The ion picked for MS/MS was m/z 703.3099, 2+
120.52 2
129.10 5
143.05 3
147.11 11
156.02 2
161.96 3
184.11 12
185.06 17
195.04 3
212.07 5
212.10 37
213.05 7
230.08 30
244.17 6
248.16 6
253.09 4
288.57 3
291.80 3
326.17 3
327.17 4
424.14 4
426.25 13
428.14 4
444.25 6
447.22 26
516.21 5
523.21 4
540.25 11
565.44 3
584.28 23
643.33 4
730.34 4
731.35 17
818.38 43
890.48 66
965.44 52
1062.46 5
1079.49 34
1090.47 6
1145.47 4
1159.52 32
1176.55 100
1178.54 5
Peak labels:
147.11  y1 +K
447.22  y4 +GNE
584.28  y5 +H
731.35  y6 +F
818.38  y7 +S
965.44  y8 +F
1079.49  y9 +N
540.25  y9^2
1176.55  y10 +P
230.08  b2 +DN
129.10  y1-18
1062.46  y9-17
1159.52  y10-17
212.07  b2-18
213.05  b2-17
424.14  b4-17
184.11  int. NP-28
212.10  int. NP
Sequence: DNPNFSFHGNEK, near certain
PTMs: none | Formula: C61H84N18O21 | Theoretical neutral mass: 1404.6058 Da | Matched intensity: 71% | Bond coverage: 8 of 11 | Stretches of unproven order: D1-N2, G9-E11

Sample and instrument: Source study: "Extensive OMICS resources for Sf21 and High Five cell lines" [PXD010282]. Species in the dataset: Spodoptera frugiperda and Trichoplusia ni. Sample details: strain: High Five; material: cells; extract: tryptic peptides, high pH reversed-phase prefractionated; method: MaxQuant Andromeda peak list, HCD FTMS. The proteins were cleaved with trypsin. Multiply charged fragments may be listed at their singly charged m/z, since the data were charge-deconvoluted.